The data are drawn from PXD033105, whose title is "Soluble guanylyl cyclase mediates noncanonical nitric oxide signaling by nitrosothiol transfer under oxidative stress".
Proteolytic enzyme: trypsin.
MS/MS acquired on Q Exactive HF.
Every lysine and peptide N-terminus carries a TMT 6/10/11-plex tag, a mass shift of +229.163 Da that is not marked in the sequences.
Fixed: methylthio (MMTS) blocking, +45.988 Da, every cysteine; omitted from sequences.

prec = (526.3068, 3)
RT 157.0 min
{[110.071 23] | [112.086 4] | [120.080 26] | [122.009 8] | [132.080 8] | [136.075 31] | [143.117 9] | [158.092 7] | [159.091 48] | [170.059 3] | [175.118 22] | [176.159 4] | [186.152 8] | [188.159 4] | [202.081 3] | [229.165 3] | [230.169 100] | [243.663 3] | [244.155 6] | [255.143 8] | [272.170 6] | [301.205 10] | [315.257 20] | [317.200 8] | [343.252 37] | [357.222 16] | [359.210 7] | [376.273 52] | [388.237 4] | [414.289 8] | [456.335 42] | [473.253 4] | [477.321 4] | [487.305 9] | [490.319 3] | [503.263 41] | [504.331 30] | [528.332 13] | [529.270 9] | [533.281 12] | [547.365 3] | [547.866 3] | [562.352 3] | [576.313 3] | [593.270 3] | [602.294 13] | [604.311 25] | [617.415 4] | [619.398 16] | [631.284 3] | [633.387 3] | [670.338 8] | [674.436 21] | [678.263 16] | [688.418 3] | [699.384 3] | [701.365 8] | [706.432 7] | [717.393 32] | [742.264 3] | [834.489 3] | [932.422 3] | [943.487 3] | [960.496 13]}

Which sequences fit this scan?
{"SADTLWGIQK": 0.99}

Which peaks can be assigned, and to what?
159.09  Imm-W
230.17  cleaved tag
244.16  y_2-NH3(2+)
317.20  b_1
376.27  y_1
388.24  b_2
487.31  y_6(2+)
503.26  b_3
504.33  y_2
576.31  a_4
604.31  b_4
617.42  y_3
674.44  y_4
699.38  b_5-H2O
717.39  b_5
960.50  b_7

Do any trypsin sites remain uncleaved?
It has none.